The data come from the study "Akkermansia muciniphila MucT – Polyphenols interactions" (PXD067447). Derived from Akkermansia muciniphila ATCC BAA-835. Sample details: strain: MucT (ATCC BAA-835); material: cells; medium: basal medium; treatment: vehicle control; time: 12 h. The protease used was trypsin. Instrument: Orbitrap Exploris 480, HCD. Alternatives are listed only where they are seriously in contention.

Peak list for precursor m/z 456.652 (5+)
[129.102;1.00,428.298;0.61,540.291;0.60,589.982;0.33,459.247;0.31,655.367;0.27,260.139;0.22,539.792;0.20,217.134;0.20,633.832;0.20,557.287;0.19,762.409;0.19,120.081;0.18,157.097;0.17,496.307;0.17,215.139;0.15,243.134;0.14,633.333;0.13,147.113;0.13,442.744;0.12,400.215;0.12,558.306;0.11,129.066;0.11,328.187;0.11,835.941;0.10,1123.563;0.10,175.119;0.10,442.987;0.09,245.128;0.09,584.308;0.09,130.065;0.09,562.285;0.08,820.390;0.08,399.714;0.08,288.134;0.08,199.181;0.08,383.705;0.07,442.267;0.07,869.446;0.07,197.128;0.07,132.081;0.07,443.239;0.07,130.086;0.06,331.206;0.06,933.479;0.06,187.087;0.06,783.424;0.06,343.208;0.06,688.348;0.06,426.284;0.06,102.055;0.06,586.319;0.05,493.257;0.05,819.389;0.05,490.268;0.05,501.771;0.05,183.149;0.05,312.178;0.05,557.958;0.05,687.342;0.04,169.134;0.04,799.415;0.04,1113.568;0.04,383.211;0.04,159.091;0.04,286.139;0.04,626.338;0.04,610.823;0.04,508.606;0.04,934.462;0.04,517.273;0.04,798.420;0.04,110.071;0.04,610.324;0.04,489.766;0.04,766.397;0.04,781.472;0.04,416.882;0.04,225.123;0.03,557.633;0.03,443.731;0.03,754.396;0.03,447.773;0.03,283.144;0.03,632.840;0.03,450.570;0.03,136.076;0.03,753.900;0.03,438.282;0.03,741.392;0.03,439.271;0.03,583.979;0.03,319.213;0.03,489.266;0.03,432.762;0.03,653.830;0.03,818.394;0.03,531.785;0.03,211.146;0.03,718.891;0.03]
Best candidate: GVELIPFSGKKPAGDQPVFHR - possible, 50%; else GVELLPFSGKKPAGDQPVFHR - possible, 50%
Mass alone cannot separate the I and L versions.
Fragment annotation under the best match: imm(E) 102.055, imm(H) 110.071, imm(F) 120.081, a2 129.102, b2 157.097, y1 175.119, b3 286.139, y2 312.178, y5^2 328.187, y6-NH3^2 383.705, y3 459.247, y14^3 508.606, int PFSGK 517.273, y15^3 557.633, y10^2 562.285, y16^3 589.982, y11^2 626.338, y5 655.367, y13^2 718.891, y14-NH3^2 753.900, y14-NH3^2 13C 754.396, y14^2 762.409, y6-NH3 766.397, y6 783.424, y15^2 835.941, y10 1123.563